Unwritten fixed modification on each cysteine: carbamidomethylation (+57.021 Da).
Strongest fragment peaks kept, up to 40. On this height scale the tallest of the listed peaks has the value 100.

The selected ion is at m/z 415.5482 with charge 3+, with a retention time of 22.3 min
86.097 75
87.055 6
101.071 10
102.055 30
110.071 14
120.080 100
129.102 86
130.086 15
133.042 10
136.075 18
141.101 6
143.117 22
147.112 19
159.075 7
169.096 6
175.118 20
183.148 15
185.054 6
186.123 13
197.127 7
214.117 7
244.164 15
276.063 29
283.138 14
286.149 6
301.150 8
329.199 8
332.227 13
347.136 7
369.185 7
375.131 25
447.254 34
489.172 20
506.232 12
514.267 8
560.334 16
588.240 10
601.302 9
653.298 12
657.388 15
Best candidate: CDVNVPLDGKK (99%)
Modifications: only the fixed ones | Elemental formula: C52H89N15O18S | Bond coverage: 8 of 10 | From protein: Phosphoglycerate kinase (PGK1, Q9M7P7) | Location: 63-73 | Protein's organism: Phaeodactylum tricornutum | Observed mass: 1243.623 Da
Fragment matches: 86.10 Imm-L/I; 87.06 Imm-N; 129.10 y(1)-H2O; 130.09 y(1)-NH3; 133.04 a(1); 147.11 y(1); 276.06 b(2); 301.15 internal-DGK; 329.20 y(6)(2+); 332.23 y(3); 347.14 a(3); 375.13 b(3); 447.25 y(4); 489.17 b(4); 560.33 y(5); 588.24 b(5); 657.39 y(6)

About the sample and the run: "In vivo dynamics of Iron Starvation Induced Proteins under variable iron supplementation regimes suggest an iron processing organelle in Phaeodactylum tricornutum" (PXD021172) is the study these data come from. organism=Phaeodactylum tricornutum. Sample details: material: cells. Peptides were produced with trypsin as the protease. Instrument = Q Exactive Plus.